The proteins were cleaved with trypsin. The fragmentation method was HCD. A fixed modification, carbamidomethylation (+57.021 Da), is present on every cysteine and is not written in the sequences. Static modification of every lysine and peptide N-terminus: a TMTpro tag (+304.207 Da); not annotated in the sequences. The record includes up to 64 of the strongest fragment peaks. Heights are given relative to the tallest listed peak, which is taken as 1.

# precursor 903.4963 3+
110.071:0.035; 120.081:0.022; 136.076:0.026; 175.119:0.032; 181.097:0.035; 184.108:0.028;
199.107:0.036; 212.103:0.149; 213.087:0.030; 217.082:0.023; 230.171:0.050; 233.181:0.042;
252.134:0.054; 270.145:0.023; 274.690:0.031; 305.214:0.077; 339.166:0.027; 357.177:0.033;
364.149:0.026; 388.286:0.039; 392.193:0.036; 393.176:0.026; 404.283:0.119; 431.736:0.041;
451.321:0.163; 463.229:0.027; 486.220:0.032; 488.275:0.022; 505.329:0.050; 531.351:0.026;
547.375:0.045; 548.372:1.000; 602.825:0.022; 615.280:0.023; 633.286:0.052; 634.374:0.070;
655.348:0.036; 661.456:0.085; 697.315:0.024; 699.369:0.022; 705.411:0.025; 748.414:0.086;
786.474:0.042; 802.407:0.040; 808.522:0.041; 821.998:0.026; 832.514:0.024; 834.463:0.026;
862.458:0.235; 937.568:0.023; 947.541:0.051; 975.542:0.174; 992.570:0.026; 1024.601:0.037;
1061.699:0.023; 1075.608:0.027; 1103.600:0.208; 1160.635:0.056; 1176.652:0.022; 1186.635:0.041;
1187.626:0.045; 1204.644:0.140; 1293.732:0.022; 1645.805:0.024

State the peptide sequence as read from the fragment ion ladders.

The precursor has m/z 903.4963 and charge 3+, which gives a neutral mass of 2707.467 Da.

Stepping through the y ions from the C-terminus, beginning from water plus a proton (19.018):
y1 451.321: +432.303 = K(+304.21)
y2 548.372: +97.051 = P
y3 661.456: +113.084 = L/I
y4 808.522: +147.066 = F
y5 937.568: +129.046 = E
y6 1024.601: +87.033 = S
y 1293.732: +269.131 = a gap (residues unknown)
Step from the final y ion to the whole peptide (MH+): 1414.74 = a gap (residues unknown)

Reading the b ions from the N-terminus, with a proton (1.007) as the start:
b1 404.283: +403.276 = V with the terminal +304.21
b2 505.329: +101.046 = T
b3 634.374: +129.045 = E
b4 748.414: +114.040 = N
b5 862.458: +114.044 = N
b6 975.542: +113.084 = L/I
b7 1103.600: +128.058 = Q
b8 1204.644: +101.044 = T

b 1204.644 plus y 1293.732 differs from the neutral mass plus two protons by 211.11 = a gap that could be N + P

The steps fix VTENNLQT(211.11 Da)(269.131 Da)SEFLPK, where a mass stands for residues that they leave open. I and L are not distinguished.

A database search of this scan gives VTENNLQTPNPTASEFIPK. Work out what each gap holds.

Gap 211.11 -> PN (211.096)
Gap 269.131 -> PTA (269.138)
Its calculated mass is 2707.468 Da, and the precursor gives 2707.467.

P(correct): 99%
Marked peaks: [(451.321, "y1"), (548.372, "y2"), (274.690, "y2++"), (661.456, "y3"), (808.522, "y4"), (937.568, "y5"), (1024.601, "y6"), (1293.732, "y9"), (404.283, "b1"), (505.329, "b2"), (634.374, "b3"), (748.414, "b4"), (862.458, "b5"), (975.542, "b6"), (1103.600, "b7"), (1204.644, "b8"), (531.351, "y2-NH3"), (1186.635, "b8-H2O"), (1187.626, "b8-NH3"), (834.463, "a5"), (947.541, "a6"), (1075.608, "a7"), (1176.652, "a8"), (181.097, "TP-H2O internal"), (184.108, "PN-CO internal"), (199.107, "TP internal"), (212.103, "PN internal"), (217.082, "SE internal"), (252.134, "PTA-H2O internal"), (270.145, "PTA internal"), (357.177, "PTAS internal"), (364.149, "SEF internal"), (486.220, "PTASE internal"), (633.286, "PTASEF internal"), (120.081, "immonium F"), (305.214, "tag ion")]